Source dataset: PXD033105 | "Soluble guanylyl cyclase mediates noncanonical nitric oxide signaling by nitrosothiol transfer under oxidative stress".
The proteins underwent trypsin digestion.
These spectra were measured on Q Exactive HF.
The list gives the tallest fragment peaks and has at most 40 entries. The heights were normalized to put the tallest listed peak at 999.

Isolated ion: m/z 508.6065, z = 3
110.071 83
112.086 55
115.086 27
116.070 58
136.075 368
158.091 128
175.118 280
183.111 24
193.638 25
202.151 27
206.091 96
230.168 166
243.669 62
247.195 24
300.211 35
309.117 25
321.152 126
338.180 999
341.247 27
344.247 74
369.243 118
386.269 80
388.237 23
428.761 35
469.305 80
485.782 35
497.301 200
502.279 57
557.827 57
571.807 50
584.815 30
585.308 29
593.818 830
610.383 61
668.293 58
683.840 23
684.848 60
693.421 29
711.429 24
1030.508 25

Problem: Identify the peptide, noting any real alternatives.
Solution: [TMT6plex]-RQITQNTDYR
Confidence: near certain

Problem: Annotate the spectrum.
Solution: 338.180 [y2], 593.818 [b8^2], 136.075 [immonium Y], 175.118 [y1], 497.301 [b2-NH3], 230.168 [cleaved tag], 158.091 [y1-NH3], 321.152 [y2-NH3], 386.269 [b1], 610.383 [b3-NH3], 668.293 [y5], 112.086 [immonium R-NH3], 428.761 [b5^2], 485.782 [b6^2], 584.815 [b8-H2O^2], 585.308 [b8-NH3^2], 193.638 [b1^2], 711.429 [b4-NH3]